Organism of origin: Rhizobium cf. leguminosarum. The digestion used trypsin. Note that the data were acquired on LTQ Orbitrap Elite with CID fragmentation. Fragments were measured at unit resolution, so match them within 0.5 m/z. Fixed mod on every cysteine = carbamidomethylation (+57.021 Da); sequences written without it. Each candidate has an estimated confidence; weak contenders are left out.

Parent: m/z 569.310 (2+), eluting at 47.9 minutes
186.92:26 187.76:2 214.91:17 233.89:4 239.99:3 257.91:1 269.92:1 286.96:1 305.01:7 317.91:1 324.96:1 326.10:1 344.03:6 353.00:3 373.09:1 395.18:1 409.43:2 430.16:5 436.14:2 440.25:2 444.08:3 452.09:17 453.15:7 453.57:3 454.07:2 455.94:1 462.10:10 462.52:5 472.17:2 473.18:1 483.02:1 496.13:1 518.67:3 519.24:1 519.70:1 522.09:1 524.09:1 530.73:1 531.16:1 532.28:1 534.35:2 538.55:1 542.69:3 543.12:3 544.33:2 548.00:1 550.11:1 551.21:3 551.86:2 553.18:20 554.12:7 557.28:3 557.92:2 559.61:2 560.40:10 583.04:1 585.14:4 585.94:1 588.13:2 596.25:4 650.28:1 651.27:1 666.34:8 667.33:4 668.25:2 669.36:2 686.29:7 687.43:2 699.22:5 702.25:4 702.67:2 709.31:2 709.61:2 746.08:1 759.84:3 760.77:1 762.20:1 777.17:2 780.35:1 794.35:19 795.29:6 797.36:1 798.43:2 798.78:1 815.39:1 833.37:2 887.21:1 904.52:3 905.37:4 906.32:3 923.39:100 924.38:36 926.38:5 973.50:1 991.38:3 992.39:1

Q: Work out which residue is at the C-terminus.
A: Lysine, K.

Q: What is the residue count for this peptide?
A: 10 residues.

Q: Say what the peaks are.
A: 233.89 -> y2; 305.01 -> y3; 452.09 -> y4; 553.18 -> y5; 666.34 -> y6; 794.35 -> y7; 923.39 -> y8; 462.10 -> y8++; 518.67 -> y9++; 214.91 -> b2; 344.03 -> b3; 472.17 -> b4; 585.14 -> b5; 686.29 -> b6; 833.37 -> b7; 991.38 -> b9; 905.37 -> y8-H2O; 186.92 -> a2; 444.08 -> a4; 560.40 -> precursor-H2O++; 453.15 -> y4 isotope; 554.12 -> y5 isotope; 667.33 -> y6 isotope; 687.43 -> b6 isotope; 795.29 -> y7 isotope; 924.38 -> y8 isotope; 992.39 -> b9 isotope

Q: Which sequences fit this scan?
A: {"TIEQLTFASK": "confident"}

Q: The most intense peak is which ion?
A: m/z 923.39 is assigned as y8, that is, the last 8 residues (EQLTFASK), charge 1+.

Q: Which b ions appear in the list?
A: b2, b3, b4, b5, b6, b7 and b9.

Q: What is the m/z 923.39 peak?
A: The annotation at m/z 923.39 is y8, which stands for the last 8 residues (EQLTFASK), charge 1+.

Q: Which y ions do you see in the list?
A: y2, y3, y4, y5, y6, y7, y8 and y9.